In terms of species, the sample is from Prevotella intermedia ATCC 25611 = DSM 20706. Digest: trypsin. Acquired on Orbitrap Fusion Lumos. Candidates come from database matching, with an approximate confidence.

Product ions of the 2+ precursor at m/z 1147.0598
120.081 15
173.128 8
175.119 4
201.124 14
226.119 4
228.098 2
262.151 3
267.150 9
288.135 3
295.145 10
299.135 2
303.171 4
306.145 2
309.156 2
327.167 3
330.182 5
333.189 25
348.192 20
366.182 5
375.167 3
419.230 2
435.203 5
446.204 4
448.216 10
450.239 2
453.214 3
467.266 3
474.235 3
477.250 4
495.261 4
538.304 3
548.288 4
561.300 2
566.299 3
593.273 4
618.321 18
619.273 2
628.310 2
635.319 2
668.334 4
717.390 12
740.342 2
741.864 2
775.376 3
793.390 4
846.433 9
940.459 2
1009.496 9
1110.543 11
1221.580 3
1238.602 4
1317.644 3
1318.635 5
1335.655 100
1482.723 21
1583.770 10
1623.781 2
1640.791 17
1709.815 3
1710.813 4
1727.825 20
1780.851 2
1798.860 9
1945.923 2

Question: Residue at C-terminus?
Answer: It is arginine (R).

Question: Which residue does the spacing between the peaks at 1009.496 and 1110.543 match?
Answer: A gap of 101.047 fits threonine (T), residue mass 101.048.

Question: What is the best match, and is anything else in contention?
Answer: SIFFASGTFPQTYEVGIDASR
Probability: 99%

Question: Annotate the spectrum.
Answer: 175.119 y1+ | 262.151 y2+ | 333.189 y3+ | 448.216 y4+ | 561.300 y5+ | 618.321 y6+ | 717.390 y7+ | 846.433 y8+ | 1009.496 y9+ | 1110.543 y10+ | 1238.602 y11+ | 1335.655 y12+ | 668.334 y12++ | 1482.723 y13+ | 741.864 y13++ | 1583.770 y14+ | 1640.791 y15+ | 1727.825 y16+ | 1798.860 y17+ | 1945.923 y18+ | 201.124 b2+ | 348.192 b3+ | 495.261 b4+ | 566.299 b5+ | 1221.580 y11-NH3+ | 1317.644 y12-H2O+ | 1318.635 y12-NH3+ | 1709.815 y16-H2O+ | 1710.813 y16-NH3+ | 1780.851 y17-H2O+ | 330.182 b3-H2O+ | 477.250 b4-H2O+ | 548.288 b5-H2O+ | 635.319 b6-H2O+ | 793.390 b8-H2O+ | 940.459 b9-H2O+ | 173.128 a2+ | 467.266 a4+ | 538.304 a5+ | 226.119 int. PQ | 267.150 int. FF-CO | 288.135 int. FAS-H2O | 295.145 int. FF | 306.145 int. FAS | 309.156 int. PQT-H2O | 327.167 int. PQT | 366.182 int. FFA | 453.214 int. FFAS | 474.235 int. TFPQ | 619.273 int. PQTYE | 120.081 immonium F

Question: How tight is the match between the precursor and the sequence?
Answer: Computed m/z 1147.0604, giving -0.5 ppm error.

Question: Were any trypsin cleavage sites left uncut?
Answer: Missed cleavages: none.